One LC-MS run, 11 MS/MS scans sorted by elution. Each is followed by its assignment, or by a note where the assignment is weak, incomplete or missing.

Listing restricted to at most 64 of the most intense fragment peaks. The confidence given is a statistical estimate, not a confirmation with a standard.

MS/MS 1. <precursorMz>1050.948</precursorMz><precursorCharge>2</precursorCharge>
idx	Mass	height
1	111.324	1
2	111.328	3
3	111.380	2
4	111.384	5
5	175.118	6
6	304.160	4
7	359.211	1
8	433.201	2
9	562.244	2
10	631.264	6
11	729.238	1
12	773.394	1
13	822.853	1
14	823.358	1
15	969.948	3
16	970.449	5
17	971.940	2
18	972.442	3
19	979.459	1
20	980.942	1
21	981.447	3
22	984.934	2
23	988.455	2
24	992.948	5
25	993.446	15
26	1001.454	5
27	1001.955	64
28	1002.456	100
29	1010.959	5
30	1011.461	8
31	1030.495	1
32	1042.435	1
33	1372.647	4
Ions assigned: 175.12 y1; 304.16 y2; 359.21 b1; 433.20 y3; 562.24 y4; 631.26 y5-H3PO4; 729.24 y5; 773.39 b4; 822.85 y13-H3PO4^2; 823.36 y13-H3PO4^2 isotope; 1001.96 prec-H3PO4^2; 1002.46 prec-H3PO4^2 isotope; 1030.50 b6; 1042.44 prec-NH3^2; 1372.65 b9
Proposed peptide: (tmt)-EREEQEINDS(ph)EEER 0.99

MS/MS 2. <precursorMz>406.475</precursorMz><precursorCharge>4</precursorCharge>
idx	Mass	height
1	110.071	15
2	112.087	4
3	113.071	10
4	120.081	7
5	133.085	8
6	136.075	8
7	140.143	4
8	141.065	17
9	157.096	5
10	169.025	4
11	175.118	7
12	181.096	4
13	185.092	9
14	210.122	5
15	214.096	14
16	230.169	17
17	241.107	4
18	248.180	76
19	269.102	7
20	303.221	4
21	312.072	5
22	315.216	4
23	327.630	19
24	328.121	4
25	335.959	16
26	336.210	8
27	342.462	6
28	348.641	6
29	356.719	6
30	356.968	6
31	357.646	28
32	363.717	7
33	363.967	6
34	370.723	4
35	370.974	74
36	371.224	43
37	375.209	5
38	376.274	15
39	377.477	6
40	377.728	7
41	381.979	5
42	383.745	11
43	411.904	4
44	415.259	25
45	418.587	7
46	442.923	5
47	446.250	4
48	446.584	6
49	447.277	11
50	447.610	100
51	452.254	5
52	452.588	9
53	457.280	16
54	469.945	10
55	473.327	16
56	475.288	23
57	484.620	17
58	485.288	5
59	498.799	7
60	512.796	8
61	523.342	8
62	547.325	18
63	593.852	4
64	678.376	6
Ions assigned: 110.07 immonium H; 112.09 immonium R-NH3; 120.08 immonium F; 230.17 cleaved tag; 303.22 a1; 315.22 y3^2; 376.27 y1; 381.98 prec-H3PO4^4; 383.75 y4^2; 457.28 y5^2; 473.33 y2; 498.80 y6-H3PO4^2; 547.33 y7-H3PO4^2
Proposed peptide: (tmt)-TTPT(ph)FHRPK(tmt) 0.70; else (tmt)-TT(ph)PTFHRPK(tmt) 0.10; else (tmt)-T(ph)TPTFHRPK(tmt) 0.05
Too few site-determining ions to place the modification firmly.

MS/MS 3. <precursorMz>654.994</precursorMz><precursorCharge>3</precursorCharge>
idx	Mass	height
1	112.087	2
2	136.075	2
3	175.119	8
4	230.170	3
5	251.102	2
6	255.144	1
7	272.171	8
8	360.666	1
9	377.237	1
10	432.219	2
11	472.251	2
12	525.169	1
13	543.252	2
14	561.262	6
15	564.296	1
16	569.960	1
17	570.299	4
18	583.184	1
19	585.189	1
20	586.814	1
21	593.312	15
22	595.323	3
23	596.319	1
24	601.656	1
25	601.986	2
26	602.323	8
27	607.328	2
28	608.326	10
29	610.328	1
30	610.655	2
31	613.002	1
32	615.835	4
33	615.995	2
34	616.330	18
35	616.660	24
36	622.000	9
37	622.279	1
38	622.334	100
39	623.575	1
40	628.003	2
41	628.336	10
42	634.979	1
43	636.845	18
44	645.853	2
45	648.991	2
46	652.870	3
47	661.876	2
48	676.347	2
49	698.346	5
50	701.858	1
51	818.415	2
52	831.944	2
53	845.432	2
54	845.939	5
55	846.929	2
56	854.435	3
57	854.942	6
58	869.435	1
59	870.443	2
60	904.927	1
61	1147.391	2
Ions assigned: 112.09 immonium R-NH3; 175.12 y1; 230.17 cleaved tag; 377.24 b1; 432.22 y3; 543.25 y4-H2O; 561.26 y4; 586.81 y7-NH3^2; 593.31 b3; 595.32 y7^2; 622.33 prec-H3PO4^3; 636.85 y8-H3PO4^2; 648.99 prec-H2O^3; 652.87 b7-H3PO4^2; 676.35 b4-H3PO4; 701.86 b7^2; 845.94 b10-H3PO4^2
Proposed peptide: (tmt)-FTDT(ph)RK(tmt)DEQER 0.98

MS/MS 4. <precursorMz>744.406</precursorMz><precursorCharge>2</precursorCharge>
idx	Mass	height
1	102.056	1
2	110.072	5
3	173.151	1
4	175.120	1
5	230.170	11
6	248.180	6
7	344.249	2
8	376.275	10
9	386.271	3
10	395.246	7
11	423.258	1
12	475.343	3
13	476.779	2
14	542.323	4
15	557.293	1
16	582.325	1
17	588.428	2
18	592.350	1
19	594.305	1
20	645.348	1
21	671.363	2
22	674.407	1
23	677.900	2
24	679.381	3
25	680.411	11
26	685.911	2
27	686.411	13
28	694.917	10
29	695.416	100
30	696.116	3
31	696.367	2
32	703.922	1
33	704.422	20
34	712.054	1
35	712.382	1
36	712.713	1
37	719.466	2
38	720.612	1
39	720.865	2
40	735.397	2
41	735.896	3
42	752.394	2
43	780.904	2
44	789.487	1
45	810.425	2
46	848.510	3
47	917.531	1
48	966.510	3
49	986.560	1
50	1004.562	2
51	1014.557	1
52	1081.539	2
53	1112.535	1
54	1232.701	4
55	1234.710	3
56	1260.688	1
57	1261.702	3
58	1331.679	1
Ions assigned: 102.06 immonium E; 230.17 cleaved tag; 376.28 y1; 386.27 b1; 475.34 y2; 542.32 b3-H3PO4; 588.43 y3; 671.36 b4-H3PO4; 695.42 prec-H3PO4^2; 719.47 y4; 735.40 prec-H2O^2; 735.90 prec-NH3^2; 848.51 y5; 917.53 y6-H3PO4; 1004.56 y7-H3PO4; 1014.56 b7-H3PO4; 1112.54 b7
Proposed peptide: (tmt)-RSS(ph)EMLVK(tmt) 0.75; else (tmt)-RS(ph)SEMLVK(tmt) 0.25
Too few site-determining ions to place the modification firmly.

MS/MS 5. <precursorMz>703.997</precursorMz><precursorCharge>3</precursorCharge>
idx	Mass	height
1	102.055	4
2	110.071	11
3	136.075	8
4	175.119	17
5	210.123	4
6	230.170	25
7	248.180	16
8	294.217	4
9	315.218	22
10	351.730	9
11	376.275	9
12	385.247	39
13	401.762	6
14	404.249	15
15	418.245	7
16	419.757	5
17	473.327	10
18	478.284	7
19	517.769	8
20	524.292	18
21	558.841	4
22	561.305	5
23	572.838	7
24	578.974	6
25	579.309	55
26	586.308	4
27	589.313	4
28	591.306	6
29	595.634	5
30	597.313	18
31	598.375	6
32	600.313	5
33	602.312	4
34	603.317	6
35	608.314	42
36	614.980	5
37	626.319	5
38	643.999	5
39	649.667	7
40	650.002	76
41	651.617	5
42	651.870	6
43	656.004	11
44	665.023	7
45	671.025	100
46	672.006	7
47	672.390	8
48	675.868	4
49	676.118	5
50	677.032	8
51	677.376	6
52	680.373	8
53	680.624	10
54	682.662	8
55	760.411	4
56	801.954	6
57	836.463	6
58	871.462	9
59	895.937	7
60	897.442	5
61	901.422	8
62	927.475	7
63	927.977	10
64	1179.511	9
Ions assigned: 102.06 immonium E; 136.08 immonium Y; 175.12 y1; 230.17 cleaved tag; 315.22 y3^2; 385.25 y5-H3PO4^2; 524.29 y7-H3PO4^2; 602.31 b3; 682.66 prec-CH4SO^3; 901.42 b6-CH4SO; 1179.51 b8-CH4SO
Proposed peptide: (tmt)-WEGM(ox)TDYDAS(ph)PK(tmt)R 0.90

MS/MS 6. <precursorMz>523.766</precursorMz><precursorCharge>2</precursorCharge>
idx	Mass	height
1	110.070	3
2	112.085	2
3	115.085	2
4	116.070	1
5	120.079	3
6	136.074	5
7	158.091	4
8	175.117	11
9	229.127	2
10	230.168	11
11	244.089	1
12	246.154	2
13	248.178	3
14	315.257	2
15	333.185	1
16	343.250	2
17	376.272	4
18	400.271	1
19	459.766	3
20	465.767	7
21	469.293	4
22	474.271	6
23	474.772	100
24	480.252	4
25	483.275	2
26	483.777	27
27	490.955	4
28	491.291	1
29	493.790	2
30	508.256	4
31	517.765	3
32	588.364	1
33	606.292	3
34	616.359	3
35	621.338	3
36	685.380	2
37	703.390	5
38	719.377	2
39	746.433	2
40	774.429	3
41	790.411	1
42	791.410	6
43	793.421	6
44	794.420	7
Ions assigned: 112.09 immonium R-NH3; 120.08 immonium F; 158.09 y1-NH3; 175.12 y1; 229.13 y2-NH3; 230.17 cleaved tag; 246.15 y2; 315.26 a1; 333.19 y3; 343.25 b1; 400.27 b2; 469.29 b3-H3PO4; 474.77 prec-H3PO4^2; 480.25 y4; 606.29 y6-H3PO4; 616.36 b4-H3PO4; 703.39 b5-H3PO4; 774.43 b6-H3PO4
Proposed peptide: (tmt)-LGS(ph)FSAR 0.99

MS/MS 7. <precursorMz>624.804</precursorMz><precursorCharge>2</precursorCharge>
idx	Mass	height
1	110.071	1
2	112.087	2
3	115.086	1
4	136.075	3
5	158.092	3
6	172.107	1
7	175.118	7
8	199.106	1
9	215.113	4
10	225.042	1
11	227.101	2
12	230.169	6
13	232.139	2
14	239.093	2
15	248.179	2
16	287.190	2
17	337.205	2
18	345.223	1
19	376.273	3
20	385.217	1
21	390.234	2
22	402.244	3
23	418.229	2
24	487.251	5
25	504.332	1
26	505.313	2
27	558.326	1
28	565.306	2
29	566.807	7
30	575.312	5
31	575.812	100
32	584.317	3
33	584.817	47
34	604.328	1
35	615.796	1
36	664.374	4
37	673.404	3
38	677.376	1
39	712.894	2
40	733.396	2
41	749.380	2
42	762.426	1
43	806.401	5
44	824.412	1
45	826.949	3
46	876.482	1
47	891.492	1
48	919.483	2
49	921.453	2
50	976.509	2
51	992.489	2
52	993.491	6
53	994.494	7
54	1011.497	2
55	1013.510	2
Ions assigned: 112.09 immonium R-NH3; 136.08 immonium Y; 158.09 y1-NH3; 175.12 y1; 215.11 y2-NH3; 230.17 cleaved tag; 232.14 y2; 287.19 b1; 345.22 y3; 385.22 y4-NH3; 390.23 a2; 402.24 y4; 418.23 b2; 487.25 b3-H3PO4; 565.31 y5; 575.81 prec-H3PO4^2; 615.80 prec-H2O^2; 664.37 y6; 733.40 y7-H3PO4; 749.38 b5-H3PO4; 806.40 b6-H3PO4; 919.48 b7-H3PO4; 976.51 b8-H3PO4
Proposed peptide: (tmt)-GMS(ph)VYGLGR 0.99

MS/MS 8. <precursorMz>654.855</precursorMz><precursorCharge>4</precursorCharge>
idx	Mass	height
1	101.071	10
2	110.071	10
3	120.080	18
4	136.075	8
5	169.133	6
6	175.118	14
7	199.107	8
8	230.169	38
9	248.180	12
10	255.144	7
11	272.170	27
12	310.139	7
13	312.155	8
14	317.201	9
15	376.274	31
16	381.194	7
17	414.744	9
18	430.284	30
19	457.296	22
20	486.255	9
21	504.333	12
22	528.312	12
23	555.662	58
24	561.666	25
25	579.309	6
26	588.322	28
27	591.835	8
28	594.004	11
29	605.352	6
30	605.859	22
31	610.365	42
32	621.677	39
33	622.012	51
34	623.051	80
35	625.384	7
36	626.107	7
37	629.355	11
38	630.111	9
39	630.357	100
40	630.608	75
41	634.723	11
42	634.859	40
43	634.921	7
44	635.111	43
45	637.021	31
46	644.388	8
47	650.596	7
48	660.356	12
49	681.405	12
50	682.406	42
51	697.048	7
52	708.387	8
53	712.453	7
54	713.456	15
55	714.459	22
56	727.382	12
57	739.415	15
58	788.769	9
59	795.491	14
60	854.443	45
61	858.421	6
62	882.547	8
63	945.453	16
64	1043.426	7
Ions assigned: 101.07 immonium Q; 120.08 immonium F; 175.12 y1; 230.17 cleaved tag; 255.14 y2-NH3; 272.17 y2; 310.14 int. PPD; 317.20 b1; 430.28 b2; 579.31 b8^2; 588.32 y12^3; 610.37 y5; 630.36 prec-H3PO4^4; 630.61 prec-H3PO4^4 isotope; 650.60 prec-NH3^4; 681.41 y10-H3PO4^2; 739.42 b5; 854.44 b6
Proposed peptide: (tmt)-SLPPDDFRPVEK(tmt)S(ph)PQLPR 0.90

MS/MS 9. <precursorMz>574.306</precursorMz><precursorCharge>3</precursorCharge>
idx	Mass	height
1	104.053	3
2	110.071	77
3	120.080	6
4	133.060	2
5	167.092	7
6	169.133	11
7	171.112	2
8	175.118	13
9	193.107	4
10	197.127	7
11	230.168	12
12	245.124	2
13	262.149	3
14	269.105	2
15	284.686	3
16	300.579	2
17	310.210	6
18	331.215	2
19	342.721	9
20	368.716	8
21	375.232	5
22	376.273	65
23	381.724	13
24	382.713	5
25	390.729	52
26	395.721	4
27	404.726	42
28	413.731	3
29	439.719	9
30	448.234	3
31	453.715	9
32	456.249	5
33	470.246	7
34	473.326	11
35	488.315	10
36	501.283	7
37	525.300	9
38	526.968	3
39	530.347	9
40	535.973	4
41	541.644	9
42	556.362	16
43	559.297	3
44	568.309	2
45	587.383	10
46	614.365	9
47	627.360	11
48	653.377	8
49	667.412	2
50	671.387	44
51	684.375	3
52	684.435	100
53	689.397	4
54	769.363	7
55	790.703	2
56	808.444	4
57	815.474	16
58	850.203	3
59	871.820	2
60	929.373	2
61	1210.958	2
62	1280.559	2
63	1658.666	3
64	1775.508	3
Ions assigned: 104.05 immonium M; 110.07 immonium H; 169.13 int. PV-CO; 171.11 int. LG; 175.12 y1; 197.13 int. PV; 230.17 cleaved tag; 245.12 y2-NH3; 262.15 y2; 269.11 int. HM; 310.21 int. PVL; 331.22 b1; 342.72 y6^2; 375.23 y3; 404.73 b6-H3PO4^2; 453.72 b6^2; 470.25 b7-H3PO4^2; 488.32 y4; 501.28 b3-H3PO4; 541.64 prec-H3PO4^3; 568.31 b9-H3PO4^2; 587.38 y5; 614.37 b4-H3PO4; 667.41 y6-NH3; 671.39 b5-H3PO4; 684.44 y6; 769.36 b5; 808.44 b6-H3PO4; 815.47 y7
Proposed peptide: (tmt)-TTS(ph)LGHMPVLLSR 0.60; else (tmt)-TT(ph)SLGHMPVLLSR 0.35
Too few site-determining ions to place the modification firmly.

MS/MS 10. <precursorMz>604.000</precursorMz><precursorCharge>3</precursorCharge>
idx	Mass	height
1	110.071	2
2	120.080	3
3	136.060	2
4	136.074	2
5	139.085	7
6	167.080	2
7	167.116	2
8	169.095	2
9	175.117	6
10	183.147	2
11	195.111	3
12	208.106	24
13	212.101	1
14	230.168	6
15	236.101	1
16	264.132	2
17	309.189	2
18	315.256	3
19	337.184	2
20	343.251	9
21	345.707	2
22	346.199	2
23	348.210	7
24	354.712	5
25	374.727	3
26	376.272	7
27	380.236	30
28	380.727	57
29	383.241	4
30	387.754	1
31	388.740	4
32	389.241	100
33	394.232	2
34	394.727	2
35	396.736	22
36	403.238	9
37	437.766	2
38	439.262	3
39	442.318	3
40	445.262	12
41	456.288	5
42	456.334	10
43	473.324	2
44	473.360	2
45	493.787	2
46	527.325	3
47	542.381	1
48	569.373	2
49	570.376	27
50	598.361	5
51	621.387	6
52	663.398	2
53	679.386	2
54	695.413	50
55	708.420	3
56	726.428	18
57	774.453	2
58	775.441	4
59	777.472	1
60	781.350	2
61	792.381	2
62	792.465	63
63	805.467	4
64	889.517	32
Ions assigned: 167.12 int. PP-CO; 169.10 int. PA; 175.12 y1; 195.11 int. PP; 230.17 cleaved tag; 315.26 a1; 337.18 int. PPAA; 343.25 b1; 348.21 y7^2; 396.74 y8^2; 439.26 y4-NH3; 445.26 y9^2; 456.29 y4; 456.33 b2; 493.79 y10^2; 527.33 y5; 542.38 a3; 570.38 b3; 598.36 y6; 695.41 y7; 726.43 b5-H3PO4; 775.44 y8-NH3; 792.47 y8; 889.52 y9
Proposed peptide: (tmt)-LLNSS(ph)PPPPAAPLAR 0.75; else (tmt)-LLNS(ph)SPPPPAAPLAR 0.20
Too few site-determining ions to place the modification firmly.

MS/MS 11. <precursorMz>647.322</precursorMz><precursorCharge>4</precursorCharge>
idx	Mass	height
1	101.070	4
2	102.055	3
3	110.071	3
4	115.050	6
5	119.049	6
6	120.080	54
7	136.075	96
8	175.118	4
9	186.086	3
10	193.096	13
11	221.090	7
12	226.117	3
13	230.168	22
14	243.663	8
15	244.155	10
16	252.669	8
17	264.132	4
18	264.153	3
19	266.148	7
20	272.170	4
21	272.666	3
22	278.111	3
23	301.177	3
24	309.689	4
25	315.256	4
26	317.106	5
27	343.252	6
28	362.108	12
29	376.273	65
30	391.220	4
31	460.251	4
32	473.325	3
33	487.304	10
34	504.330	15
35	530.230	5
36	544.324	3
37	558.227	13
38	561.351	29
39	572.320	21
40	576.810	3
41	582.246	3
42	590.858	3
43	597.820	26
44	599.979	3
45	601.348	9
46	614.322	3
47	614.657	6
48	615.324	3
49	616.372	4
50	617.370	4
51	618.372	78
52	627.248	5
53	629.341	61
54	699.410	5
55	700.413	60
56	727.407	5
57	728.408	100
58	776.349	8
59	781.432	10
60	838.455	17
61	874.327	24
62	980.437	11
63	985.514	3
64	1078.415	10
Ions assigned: 101.07 immonium Q; 115.05 int. GG; 120.08 immonium F; 136.08 immonium Y; 186.09 int. GQ; 193.10 int. GY-CO; 221.09 int. GY; 230.17 cleaved tag; 244.16 y2-NH3^2; 252.67 y2^2; 272.67 y3-NH3^2; 278.11 int. GYG; 301.18 y4-NH3^2; 309.69 y4^2; 315.26 a1; 317.11 int. SND; 343.25 b1; 362.11 int. PPS(ph); 376.27 y1; 391.22 y5^2; 487.30 y2-NH3; 504.33 y2; 544.32 y3-NH3; 558.23 int. PPS(ph)PV; 561.35 y3; 572.32 b4; 601.35 y4-NH3; 618.37 y4; 629.34 b5; 700.41 a6; 728.41 b6; 781.43 y5; 838.46 y6; 985.51 y7
Proposed peptide: (tmt)-IGGDGVPPS(ph)PVSNDFGYGGQK(tmt) 0.90; else (tmt)-IGGDGVPPSPVS(ph)NDFGYGGQK(tmt) 0.10
Too few site-determining ions to place the modification firmly.

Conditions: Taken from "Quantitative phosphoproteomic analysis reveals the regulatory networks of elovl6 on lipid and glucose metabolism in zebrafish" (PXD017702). The biological material was derived from Danio rerio. Sample details: material: liver; extract: IMAC phosphopeptide enrichment; tmt mix: wild type and elovl6 knockout livers. Proteins were subjected to digestion with trypsin. For these measurements the instrument was Q Exactive Plus and fragmentation was done by HCD.